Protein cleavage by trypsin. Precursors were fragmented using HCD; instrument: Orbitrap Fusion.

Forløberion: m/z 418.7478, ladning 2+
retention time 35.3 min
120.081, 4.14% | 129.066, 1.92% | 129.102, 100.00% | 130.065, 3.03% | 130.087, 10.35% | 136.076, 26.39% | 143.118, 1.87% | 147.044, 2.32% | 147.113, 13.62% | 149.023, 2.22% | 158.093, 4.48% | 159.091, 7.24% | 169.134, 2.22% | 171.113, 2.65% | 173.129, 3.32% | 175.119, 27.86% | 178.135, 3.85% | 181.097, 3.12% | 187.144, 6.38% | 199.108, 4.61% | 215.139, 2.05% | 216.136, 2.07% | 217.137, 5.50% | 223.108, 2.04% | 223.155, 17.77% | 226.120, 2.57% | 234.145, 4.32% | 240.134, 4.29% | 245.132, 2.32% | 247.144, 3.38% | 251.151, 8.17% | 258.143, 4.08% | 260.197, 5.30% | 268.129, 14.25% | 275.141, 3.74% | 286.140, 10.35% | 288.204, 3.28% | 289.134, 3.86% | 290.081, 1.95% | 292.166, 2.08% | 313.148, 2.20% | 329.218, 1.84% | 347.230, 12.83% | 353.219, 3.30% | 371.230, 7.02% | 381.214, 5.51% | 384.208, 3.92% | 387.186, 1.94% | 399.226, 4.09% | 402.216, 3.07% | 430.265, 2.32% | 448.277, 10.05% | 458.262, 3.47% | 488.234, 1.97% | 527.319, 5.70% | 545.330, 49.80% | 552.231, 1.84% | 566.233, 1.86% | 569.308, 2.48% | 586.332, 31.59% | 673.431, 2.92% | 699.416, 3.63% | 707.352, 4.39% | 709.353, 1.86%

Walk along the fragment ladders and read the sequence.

With a charge of 2+, the precursor at m/z 418.7478 amounts to 835.481 Da as a neutral molecule.

y ions, from the C-terminus, starting at water plus a proton (19.018):
y1 147.113: +128.095 = K
y2 260.197: +113.084 = L/I
y3 347.230: +87.033 = S
y4 448.277: +101.047 = T
y5 545.330: +97.053 = P
y6 673.431: +128.101 = K
What is left from the last y ion to MH+: 163.06 = Y

The matched sequence, YKPTSLK, has a theoretical mass of 835.480 Da. Telling L from I takes more than these masses.

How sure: 0.99
Peak assignments: 147.113 y1; 260.197 y2; 347.230 y3; 448.277 y4; 545.330 y5; 673.431 y6; 292.166 b2; 129.102 y1-H2O; 130.087 y1-NH3; 329.218 y3-H2O; 430.265 y4-H2O; 527.319 y5-H2O; 275.141 b2-NH3; 268.129 int PTS-H2O; 286.140 int PTS; 399.226 int PTSL; 136.076 immonium Y